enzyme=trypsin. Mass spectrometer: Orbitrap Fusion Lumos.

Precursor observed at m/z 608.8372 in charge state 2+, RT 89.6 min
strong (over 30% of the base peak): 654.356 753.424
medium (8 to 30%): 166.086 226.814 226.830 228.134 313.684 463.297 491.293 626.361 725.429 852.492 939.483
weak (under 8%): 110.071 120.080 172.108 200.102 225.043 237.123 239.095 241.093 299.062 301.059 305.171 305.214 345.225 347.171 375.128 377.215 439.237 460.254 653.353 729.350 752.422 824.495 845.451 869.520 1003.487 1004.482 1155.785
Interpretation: (tmtpro)-WYVVQAF
Match confidence: very strong
Modifications: a TMTpro tag on the N-terminus; Formula: C55[13C]7H86N10[15N]2O13; Precursor mass error: -1.2 ppm; Bonds covered: 6 of 6; Measured neutral mass: 1215.660 Da; Order taken from the database: none
Peak identities: 120.08 -> immonium F, 166.09 -> y1, 172.11 -> int. QA-CO, 200.10 -> int. QA, 228.13 -> int. VQ, 237.12 -> y2, 305.21 -> intact tag, 347.17 -> y3-H2O, 463.30 -> a1, 491.29 -> b1, 626.36 -> a2, 654.36 -> b2, 725.43 -> a3, 753.42 -> b3, 824.50 -> a4, 852.49 -> b4